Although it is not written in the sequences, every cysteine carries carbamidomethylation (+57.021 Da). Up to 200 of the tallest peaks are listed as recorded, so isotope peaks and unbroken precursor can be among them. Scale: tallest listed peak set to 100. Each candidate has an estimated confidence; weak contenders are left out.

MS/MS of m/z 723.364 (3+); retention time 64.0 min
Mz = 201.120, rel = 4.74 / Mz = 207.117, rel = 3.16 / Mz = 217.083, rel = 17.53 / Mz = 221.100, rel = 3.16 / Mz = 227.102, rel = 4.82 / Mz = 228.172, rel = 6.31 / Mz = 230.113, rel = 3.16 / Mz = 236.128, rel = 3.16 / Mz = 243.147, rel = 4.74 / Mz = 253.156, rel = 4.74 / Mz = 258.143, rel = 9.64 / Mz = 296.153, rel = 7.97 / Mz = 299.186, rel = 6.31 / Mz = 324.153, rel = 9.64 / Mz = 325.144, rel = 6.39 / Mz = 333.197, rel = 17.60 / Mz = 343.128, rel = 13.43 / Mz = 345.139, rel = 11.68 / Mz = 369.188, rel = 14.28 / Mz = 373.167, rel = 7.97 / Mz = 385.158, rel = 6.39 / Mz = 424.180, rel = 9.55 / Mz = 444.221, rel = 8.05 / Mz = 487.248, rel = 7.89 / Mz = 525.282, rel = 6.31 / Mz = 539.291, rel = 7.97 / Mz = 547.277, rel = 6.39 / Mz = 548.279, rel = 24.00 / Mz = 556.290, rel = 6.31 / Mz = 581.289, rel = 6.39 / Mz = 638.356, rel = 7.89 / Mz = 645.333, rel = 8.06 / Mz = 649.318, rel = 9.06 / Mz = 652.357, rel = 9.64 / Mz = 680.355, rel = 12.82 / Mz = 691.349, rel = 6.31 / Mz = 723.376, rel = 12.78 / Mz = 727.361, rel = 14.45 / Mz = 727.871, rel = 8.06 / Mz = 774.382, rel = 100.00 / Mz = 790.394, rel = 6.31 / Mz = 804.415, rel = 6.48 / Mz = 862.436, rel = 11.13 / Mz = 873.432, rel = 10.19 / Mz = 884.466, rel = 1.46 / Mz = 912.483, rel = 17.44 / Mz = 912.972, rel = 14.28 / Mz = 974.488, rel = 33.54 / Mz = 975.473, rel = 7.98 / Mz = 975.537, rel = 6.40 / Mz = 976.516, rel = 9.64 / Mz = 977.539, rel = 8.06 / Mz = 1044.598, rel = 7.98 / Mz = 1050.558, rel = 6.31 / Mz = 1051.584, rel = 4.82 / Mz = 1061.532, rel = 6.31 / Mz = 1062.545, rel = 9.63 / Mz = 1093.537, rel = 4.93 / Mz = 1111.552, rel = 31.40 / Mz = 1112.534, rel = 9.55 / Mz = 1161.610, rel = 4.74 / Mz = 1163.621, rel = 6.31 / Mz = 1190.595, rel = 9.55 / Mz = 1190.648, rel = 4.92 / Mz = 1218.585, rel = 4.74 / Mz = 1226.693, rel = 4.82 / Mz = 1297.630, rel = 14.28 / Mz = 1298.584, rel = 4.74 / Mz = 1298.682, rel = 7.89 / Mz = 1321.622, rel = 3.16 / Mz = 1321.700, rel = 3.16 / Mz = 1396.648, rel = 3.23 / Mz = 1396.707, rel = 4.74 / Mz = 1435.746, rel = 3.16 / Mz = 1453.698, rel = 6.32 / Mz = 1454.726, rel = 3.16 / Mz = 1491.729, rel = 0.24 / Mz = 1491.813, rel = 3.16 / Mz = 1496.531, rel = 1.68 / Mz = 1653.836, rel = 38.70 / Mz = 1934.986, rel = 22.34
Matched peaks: y2 333.197; y4 548.279; y6 774.382; y7 873.432; y8 974.488; y9 1111.552; y9++ 556.290; y10 1297.630; y10++ 649.318; y11 1396.707; y12 1453.698; y12++ 727.361; y14 1653.836; y16++ 912.483; y17++ 976.516; b2 217.083; b3 345.139; b14 1491.729; y3-NH3 444.221; y9-H2O 1093.537; y9-H2O++ 547.277; y17-NH3 1934.986; int(PE) 227.102; int(GIS) 258.143
Possible identities:
1. SEQGISLGVWHTVPESQWK [almost certain]
Mods: none; Intensity explained: 52%; Bonds covered: 13 of 18; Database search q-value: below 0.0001; Measured neutral mass: 2167.070 Da

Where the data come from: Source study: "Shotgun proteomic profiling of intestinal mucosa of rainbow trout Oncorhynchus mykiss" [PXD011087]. The sample originates from Oncorhynchus mykiss. The sample: material: posterior intestinal mucosa; treatment: Yersinia ruckeri biotype 2 (A7959-11) bath exposure; time: 3 days post exposure; extract: FASP tryptic digest. The protein sample was treated with trypsin for digestion. The data come from TripleTOF 5600.